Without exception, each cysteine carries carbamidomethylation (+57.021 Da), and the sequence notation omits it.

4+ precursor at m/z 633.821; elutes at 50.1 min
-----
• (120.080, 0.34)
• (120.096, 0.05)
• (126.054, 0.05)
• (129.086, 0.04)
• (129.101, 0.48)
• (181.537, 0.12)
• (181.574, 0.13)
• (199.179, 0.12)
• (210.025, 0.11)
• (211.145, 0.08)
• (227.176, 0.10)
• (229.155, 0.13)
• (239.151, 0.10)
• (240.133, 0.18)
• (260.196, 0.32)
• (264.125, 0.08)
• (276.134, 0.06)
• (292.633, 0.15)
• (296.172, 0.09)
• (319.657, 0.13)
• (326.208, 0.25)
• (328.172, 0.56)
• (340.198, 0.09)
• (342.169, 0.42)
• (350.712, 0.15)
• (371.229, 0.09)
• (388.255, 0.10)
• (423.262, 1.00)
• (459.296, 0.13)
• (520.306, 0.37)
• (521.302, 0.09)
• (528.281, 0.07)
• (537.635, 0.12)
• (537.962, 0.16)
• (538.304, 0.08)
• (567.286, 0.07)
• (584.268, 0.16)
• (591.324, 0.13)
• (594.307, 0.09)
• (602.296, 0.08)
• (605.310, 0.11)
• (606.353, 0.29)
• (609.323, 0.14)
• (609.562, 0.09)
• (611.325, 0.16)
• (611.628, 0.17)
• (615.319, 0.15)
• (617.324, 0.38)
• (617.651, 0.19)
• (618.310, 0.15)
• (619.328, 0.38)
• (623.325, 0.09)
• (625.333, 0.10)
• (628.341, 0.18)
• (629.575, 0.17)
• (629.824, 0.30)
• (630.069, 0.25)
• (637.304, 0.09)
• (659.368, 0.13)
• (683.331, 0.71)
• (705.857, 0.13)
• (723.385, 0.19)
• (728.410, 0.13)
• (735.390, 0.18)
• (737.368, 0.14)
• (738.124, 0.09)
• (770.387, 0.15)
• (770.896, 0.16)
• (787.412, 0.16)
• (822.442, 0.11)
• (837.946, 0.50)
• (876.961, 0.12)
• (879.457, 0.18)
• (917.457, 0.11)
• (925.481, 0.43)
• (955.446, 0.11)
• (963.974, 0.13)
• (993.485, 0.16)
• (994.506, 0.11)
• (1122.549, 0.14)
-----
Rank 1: KGM(ox)HGGVPGGKQFIENGSEFAQKL
P(correct): 98%
Lower-ranked matches: none
Elemental formula: C111H174N32O34S
Intensity explained: 46%
Cleavages seen: 14 of 23
Taxon: Homo sapiens
Order not shown by the fragments: K1-G5, G9-F13, K23-L24
Fragment ions: b7 at 683.33, y17^2+ at 925.48, b7^2+ at 342.17, b7-64 at 619.33, y17^3+ at 617.32, immonium F at 120.08, y2 at 260.20, p-17^4+ iso1 at 629.82, y5 at 606.35, p-17^4+ iso2 at 630.07, y6 at 735.39, y8 at 879.46, p-17^4+ at 629.58, y9 at 993.49, b15^2+ iso1 at 770.90, b6 at 584.27, b15^2+ at 770.39, y11^2+ at 618.31, b6^2+ at 292.63, y11-18^2+ at 609.32, y10 at 1122.55, b14^2+ at 705.86, y4 at 459.30, b19^2+ at 963.97, y16^2+ at 876.96, y19-18^2+ at 994.51, y7 at 822.44, b19-17^2+ at 955.45, y3 at 388.26, y3-17 at 371.23, int(PGGK) at 340.20, b5^2+ at 264.13, b12-17^2+ at 567.29

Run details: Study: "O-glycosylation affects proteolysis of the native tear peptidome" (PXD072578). Material from Homo sapiens was analysed. Endogenous (native) tear fluid peptides were profiled to characterise circulating O-glycopeptides and how O-glycan proximity affects proteolytic cleavage. Tear fluid from two individual donors and one pooled sample was analysed label-free without enzymatic digestion. Sample details: material: tear fluid; extract: endogenous peptides (10 kDa filtrate). Digestion protocol: none (no protease). Spectra from Orbitrap Eclipse, fragmentation method HCD.